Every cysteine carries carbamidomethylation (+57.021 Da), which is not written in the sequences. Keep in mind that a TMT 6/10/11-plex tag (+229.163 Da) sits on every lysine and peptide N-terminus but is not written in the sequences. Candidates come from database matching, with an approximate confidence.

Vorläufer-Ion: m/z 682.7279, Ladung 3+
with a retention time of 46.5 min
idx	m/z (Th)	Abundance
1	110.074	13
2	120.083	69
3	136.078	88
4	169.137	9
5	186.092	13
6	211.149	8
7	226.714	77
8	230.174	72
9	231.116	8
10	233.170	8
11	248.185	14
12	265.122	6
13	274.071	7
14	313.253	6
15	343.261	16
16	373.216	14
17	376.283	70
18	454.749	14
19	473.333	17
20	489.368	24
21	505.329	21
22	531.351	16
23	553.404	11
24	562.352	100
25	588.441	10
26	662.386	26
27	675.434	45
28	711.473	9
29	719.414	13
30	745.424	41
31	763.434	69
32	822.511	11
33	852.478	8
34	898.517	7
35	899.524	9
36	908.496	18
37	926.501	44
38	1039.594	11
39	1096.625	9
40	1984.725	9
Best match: TVTMTYLGQFLGEK, probability 0.99
PTMs: only the fixed ones; Formula: C88[13C]8H154N18[15N]2O26S; Precursor error: +16.9 ppm; Backbone bonds with an ion: 11 of 13; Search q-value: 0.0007; Observed mass: 2045.162 Da
Labelled peaks: 120.083 = imm F, 136.078 = imm Y, 186.092 = int(GQ), 230.174 = cleaved tag, 265.122 = int(TY), 376.283 = y1, 505.329 = y2, 531.351 = b3, 562.352 = y3, 662.386 = b4, 675.434 = y4, 745.424 = b5-H2O, 763.434 = b5, 822.511 = y5, 898.517 = a6, 908.496 = b6-H2O, 926.501 = b6, 1039.594 = b7, 1096.625 = b8

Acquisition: Species sampled: Arabidopsis thaliana. Proteolysis: trypsin. Acquired on Q Exactive with HCD.